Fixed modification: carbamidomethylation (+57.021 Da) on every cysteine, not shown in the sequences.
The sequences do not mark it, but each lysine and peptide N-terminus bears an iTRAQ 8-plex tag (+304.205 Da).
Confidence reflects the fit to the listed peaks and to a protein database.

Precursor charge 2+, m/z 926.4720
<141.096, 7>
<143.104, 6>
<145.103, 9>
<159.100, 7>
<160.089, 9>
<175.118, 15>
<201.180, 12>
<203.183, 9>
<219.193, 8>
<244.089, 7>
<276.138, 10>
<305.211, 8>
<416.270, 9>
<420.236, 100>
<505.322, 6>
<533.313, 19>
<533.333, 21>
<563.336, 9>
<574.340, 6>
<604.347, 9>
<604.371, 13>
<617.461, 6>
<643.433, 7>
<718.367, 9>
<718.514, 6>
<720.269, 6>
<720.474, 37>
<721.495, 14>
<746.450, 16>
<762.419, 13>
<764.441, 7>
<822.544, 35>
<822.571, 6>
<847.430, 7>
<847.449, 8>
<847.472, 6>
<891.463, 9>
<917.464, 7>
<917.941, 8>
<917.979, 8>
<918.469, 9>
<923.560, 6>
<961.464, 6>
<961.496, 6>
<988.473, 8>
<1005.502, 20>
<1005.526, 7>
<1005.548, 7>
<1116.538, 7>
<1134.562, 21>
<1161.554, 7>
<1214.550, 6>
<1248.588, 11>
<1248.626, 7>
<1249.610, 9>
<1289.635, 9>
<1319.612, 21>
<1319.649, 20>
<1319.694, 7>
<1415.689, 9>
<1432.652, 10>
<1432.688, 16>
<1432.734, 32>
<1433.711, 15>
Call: DIANENEAQFQIR (confident)
Mods: only the fixed ones
Chemical formula: C72[13C]7H126N23[15N]O27
Error: -7.3 ppm
From protein: AP-1 complex subunit beta-1 (Ap1b1, O35643)
Position in protein: 849-861
Protein's organism: Mus musculus
Order not shown by the fragments: Q11-I12
Ions assigned: 175.118 y1+, 276.138 int(QF), 416.270 y3+, 420.236 b1+, 505.322 a2+, 533.333 b2+, 563.336 y4+, 604.371 b3+, 762.419 y6+, 847.449 b5+, 891.463 y7+, 917.464 precursor-H2O++, 917.979 precursor-NH3++, 961.496 b6+, 988.473 y8-NH3+, 1005.502 y8+, 1116.538 y9-H2O+, 1134.562 y9+, 1161.554 b8+, 1248.588 y10+, 1289.635 b9+, 1319.649 y11+, 1415.689 y12-NH3+, 1432.734 y12+

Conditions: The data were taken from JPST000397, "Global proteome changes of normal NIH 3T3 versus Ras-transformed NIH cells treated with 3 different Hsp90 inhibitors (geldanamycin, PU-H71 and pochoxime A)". Species sampled: Mus musculus. Experimental condition: material: cultured fibroblast cells; time: 24 h treatment; medium: DMEM with 10% fetal bovine serum; mixed in run: normal NIH-3T3 and Ras-transformed NIH-3T3 cells treated with vehicle (DMSO), geldanamycin, PU-H71 or pochoxime A. The proteins underwent trypsin digestion. Instrument = TripleTOF 5600.